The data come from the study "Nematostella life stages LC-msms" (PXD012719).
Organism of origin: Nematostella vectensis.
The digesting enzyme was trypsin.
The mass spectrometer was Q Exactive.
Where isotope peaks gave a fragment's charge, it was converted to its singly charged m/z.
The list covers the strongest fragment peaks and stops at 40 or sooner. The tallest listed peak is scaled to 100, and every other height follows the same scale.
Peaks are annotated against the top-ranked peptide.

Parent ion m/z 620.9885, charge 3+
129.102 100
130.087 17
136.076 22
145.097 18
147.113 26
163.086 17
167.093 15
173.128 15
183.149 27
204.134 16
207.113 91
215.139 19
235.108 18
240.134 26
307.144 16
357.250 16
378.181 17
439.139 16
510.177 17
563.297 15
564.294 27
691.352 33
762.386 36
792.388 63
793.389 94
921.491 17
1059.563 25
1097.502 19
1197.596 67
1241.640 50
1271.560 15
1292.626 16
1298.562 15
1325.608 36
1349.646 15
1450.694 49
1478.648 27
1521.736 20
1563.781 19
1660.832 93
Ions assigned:
* 147.113 = y1
* 357.250 = y3
* 1292.626 = y10
* 1349.646 = y11
* 1450.694 = y12
* 1563.781 = y13
* 1660.832 = y14
* 129.102 = y1-18
* 130.087 = y1-17
* 173.128 = a2
* 136.076 = imm. Y
Best candidate: ISPITGHQEQYYSPLK
Confidence: very likely
Next best: nothing close
Calculated monoisotopic mass: 1859.9418 Da; Precursor error: +1.0 ppm; Intensity explained: 31%; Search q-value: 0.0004; Source protein: Anoctamin (NEMVEDRAFT_v1g10892, A7STD6); Observed mass: 1859.944 Da; Residues the ladder does not order: I1-S2, H7-S13, P14-L15